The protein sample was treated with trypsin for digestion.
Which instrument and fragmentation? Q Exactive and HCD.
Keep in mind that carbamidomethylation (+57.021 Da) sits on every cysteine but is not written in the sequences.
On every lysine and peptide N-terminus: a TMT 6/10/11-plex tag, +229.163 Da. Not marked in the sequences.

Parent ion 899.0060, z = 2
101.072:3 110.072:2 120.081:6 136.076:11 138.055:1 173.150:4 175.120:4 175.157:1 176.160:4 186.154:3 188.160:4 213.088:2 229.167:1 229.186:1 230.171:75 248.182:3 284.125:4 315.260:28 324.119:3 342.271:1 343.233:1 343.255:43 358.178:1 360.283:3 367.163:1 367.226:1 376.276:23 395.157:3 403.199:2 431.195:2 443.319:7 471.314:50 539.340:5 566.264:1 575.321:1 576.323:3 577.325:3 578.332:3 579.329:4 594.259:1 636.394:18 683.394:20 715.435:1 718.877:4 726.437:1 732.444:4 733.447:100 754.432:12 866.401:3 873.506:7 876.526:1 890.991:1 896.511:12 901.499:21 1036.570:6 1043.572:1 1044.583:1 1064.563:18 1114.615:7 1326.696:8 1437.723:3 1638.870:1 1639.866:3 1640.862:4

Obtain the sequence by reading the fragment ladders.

The precursor's neutral mass is 1795.997 Da, given m/z 899.0060 and charge 2+.

y fragments, read from the C-terminus, starting with one water and one proton (19.018):
y1 376.276: +357.258 = K(+229.16)
y2 539.340: +163.064 = Y
y3 636.394: +97.054 = P
y4 733.447: +97.053 = P
y5 896.511: +163.064 = Y
y6 1043.572: +147.061 = F
y7 1114.615: +71.043 = A
y9 1326.696: +212.081 = a gap (could be D + P, in either order)
Interval from the last y ion to the full peptide (MH+): 470.31 = a gap (could be L/I + Q, after taking off the terminal +229.16, in either order)

Start at 1.007 (a proton) and follow the b series from the N-terminus:
b1 343.255: +342.248 = L/I with the terminal +229.16
b2 471.314: +128.059 = Q
b4 683.394: +212.080 = a gap (could be D + P, in either order)
b5 754.432: +71.038 = A
b6 901.499: +147.067 = F
b7 1064.563: +163.064 = Y

Combined: LQ[gap 212.080]AFYPPYK. These steps give only the mass of each gap. I and L are not distinguished.

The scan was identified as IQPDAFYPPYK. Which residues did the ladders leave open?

PD accounts for the 212.080 gap (calc. 212.080).
The peptide's calculated mass is 1795.991 Da.

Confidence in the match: near certain, 99%
Peak identities: 101.072 (imm(Q)), 120.081 (imm(F)), 136.076 (imm(Y)), 213.088 (PD internal), 230.171 (intact tag), 284.125 (PDA internal), 315.260 (a1), 343.255 (b1), 358.178 (YPP internal), 376.276 (y1), 431.195 (PDAF internal), 443.319 (a2), 471.314 (b2), 539.340 (y2), 594.259 (PDAFY internal), 636.394 (y3), 683.394 (b4), 715.435 (y4-H2O), 718.877 (y10-H2O²⁺), 726.437 (a5), 733.447 (y4), 754.432 (b5), 873.506 (a6), 896.511 (y5), 901.499 (b6), 1036.570 (a7), 1043.572 (y6), 1044.583 (y6+i), 1064.563 (b7), 1114.615 (y7), 1326.696 (y9), 1437.723 (y10-NH3)